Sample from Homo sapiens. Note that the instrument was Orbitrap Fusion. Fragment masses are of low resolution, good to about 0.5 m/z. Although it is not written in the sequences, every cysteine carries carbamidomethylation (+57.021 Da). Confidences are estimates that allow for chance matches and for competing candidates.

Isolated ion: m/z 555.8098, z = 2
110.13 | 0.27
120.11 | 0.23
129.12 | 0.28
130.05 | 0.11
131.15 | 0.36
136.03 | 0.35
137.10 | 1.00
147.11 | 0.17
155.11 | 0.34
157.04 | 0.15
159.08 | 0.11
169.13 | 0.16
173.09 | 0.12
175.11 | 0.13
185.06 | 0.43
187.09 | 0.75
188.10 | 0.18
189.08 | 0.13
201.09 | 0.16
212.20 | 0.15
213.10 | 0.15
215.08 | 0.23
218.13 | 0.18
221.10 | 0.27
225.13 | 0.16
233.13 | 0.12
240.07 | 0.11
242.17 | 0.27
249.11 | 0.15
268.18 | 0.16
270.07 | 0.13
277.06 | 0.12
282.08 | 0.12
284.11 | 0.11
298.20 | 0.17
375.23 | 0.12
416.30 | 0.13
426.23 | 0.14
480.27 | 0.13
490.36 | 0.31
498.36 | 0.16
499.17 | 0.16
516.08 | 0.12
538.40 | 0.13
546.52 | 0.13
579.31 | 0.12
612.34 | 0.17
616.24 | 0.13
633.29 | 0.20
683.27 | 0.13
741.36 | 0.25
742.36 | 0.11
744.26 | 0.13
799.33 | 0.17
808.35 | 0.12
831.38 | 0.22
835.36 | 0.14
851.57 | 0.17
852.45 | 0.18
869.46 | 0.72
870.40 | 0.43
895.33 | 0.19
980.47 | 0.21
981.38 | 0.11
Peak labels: [(185.06, "y1 +R[Label:13C(6)15N(4)]"), (298.20, "y2 +L"), (498.36, "y4 +SI"), (612.34, "y5 +N"), (741.36, "y6 +E"), (869.46, "y7 +Q"), (242.17, "b2 +LQ"), (480.27, "y4-H2O"), (852.45, "y7-NH3"), (980.47, "y8-NH3"), (490.36, "y8-H2O++"), (225.13, "b2-NH3"), (683.27, "b6-NH3"), (742.36, "y6 iso1"), (870.40, "y7 iso1"), (981.38, "y8-NH3 iso1")]
Putative IDs: {"LQQENSILR[Label:13C(6)15N(4)]": "almost certain"}
Modified residues: a heavy SILAC label on R9; Formula: C40[13C]6H81N11[15N]4O16; Precursor error: -1.6 ppm; Bond coverage: 6 of 8